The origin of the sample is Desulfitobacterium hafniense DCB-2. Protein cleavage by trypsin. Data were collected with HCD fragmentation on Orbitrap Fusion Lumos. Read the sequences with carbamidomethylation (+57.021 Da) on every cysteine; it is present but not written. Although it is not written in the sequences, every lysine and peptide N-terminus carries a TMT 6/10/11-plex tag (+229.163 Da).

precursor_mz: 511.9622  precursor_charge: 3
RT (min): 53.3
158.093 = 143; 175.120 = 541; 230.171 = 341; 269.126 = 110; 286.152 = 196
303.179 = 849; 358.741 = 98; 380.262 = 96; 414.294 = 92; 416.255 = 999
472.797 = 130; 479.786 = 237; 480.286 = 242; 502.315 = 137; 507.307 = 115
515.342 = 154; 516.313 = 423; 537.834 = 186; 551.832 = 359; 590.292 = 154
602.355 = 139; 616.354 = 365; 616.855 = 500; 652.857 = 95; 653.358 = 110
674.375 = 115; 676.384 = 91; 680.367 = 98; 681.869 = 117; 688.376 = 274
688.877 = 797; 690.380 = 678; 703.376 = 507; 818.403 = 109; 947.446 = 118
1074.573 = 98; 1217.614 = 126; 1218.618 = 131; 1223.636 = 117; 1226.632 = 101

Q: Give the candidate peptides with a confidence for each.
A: KEDLSAEQR
Assignment confidence: confident, 99%

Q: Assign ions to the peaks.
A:
158.093,y1-NH3
175.120,y1
230.171,intact tag
286.152,y2-NH3
303.179,y2
358.741,b2 2+
416.255,b3 2+
472.797,b4 2+
507.307,b5-H2O 2+
516.313,b5 2+
551.832,b6 2+
590.292,y5
616.354,b7 2+
616.855,b7 2+ iso1
703.376,y6
818.403,y7
947.446,y8

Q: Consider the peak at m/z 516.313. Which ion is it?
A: m/z 516.313 represents b5 2+, namely the first 5 residues (KEDLS), charge 2+.

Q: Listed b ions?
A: b2, b3, b4, b5, b6 and b7.

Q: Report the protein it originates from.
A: histidine kinase (Dhaf_1741, B8FPX3), residues 160 to 168.

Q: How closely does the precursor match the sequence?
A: m/z calculated: 511.9594. Resulting error: +5.4 ppm.